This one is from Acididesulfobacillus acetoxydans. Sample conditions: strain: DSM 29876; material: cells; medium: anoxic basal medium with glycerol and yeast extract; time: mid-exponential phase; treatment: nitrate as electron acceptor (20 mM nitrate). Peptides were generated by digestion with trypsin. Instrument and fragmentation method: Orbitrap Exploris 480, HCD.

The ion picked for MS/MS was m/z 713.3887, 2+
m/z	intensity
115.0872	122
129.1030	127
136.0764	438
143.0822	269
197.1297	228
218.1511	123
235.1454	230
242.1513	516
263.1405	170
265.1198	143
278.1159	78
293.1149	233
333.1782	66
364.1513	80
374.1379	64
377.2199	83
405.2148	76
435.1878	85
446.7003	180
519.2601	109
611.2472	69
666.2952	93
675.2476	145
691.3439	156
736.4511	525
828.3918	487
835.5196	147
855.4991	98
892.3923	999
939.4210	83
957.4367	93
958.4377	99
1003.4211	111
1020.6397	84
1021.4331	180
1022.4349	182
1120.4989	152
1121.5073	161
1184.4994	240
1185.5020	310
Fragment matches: 129.1030 -> y1-H2O, 855.4991 -> y8
Candidates, best first: {"TGQQGVPVIDINGK": 0.60}
Probable co-eluting peptide: AAVYEPEM[Oxidation]WDAK/2 at m/z 713.32, with 143.0822 -> b2, 218.1511 -> y2, 242.1513 -> b3, 333.1782 -> y3, 405.2148 -> b4, 519.2601 -> y4, 666.2952 -> y5, 892.3923 -> y7, 1021.4331 -> y8, 1184.4994 -> y9